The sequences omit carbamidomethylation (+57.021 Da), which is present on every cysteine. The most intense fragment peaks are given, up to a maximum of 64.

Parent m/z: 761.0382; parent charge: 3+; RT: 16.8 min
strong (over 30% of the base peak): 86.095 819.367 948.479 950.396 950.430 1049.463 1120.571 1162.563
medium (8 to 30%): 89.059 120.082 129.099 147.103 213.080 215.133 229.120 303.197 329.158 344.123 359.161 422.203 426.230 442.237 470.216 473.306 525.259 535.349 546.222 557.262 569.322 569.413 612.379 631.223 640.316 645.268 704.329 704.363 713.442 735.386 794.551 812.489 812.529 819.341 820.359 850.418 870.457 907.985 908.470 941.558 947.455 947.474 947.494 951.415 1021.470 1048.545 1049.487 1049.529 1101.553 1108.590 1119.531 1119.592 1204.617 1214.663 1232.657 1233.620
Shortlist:
  N[+0.9840]GRIDFDMVIATPDMMAVVGK	near certain
Molecular formula: C98H161N25O31S3; Theoretical neutral mass: 2280.0952 Da; Matched intensity: 41%; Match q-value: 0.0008; Protein match: Large ribosomal subunit protein uL1 (rplA, P56029); Residues: 107-127; Measured neutral mass: 2280.093 Da
Fragment annotation:
  1049.46 b9
  819.37 b7
  950.40 b8
  86.10 immonium L/I
  1162.56 b10
  645.27 int PDMMAV
  850.42 y8
  473.31 y5
  947.47 y9
  735.39 y7
  557.26 b5
  1101.55 y11-H2O
  1232.66 y12
  303.20 y3
  120.08 immonium F
  1021.47 a9
  704.33 b6
  329.16 b3
  442.24 b4

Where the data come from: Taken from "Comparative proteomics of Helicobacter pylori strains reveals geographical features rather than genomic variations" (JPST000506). Sample details: organism: Helicobacter pylori. The enzyme used for digestion was trypsin.